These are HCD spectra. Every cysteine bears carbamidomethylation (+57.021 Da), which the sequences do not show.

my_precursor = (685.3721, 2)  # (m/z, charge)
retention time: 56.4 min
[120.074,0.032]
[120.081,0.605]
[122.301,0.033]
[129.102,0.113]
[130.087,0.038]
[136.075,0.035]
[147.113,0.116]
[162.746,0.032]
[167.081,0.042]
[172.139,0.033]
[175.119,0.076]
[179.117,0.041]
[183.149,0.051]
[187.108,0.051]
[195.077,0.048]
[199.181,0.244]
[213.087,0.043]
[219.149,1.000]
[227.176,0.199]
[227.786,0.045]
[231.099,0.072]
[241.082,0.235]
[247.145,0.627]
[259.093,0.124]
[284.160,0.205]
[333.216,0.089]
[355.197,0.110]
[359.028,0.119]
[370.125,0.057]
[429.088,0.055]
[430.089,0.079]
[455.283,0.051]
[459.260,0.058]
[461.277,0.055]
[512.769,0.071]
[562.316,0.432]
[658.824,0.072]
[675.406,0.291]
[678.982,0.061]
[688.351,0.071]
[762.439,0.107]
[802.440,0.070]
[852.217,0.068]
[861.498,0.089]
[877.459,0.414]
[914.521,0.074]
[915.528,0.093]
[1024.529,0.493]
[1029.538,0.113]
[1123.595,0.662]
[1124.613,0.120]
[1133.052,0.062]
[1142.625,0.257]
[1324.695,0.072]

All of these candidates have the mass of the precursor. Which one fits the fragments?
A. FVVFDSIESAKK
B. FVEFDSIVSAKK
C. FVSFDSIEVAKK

FVVFDSIESAKK, labeled A.

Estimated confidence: 99%
Explained peaks:
| m/z | ion |
|---|---|
| 120.081 | immonium F |
| 129.102 | y1-H2O |
| 130.087 | y1-NH3 |
| 147.113 | y1 |
| 219.149 | a2 |
| 247.145 | b2 |
| 512.769 | y9++ |
| 562.316 | y5 |
| 675.406 | y6 |
| 762.439 | y7 |
| 877.459 | y8 |
| 1024.529 | y9 |
| 1123.595 | y10 |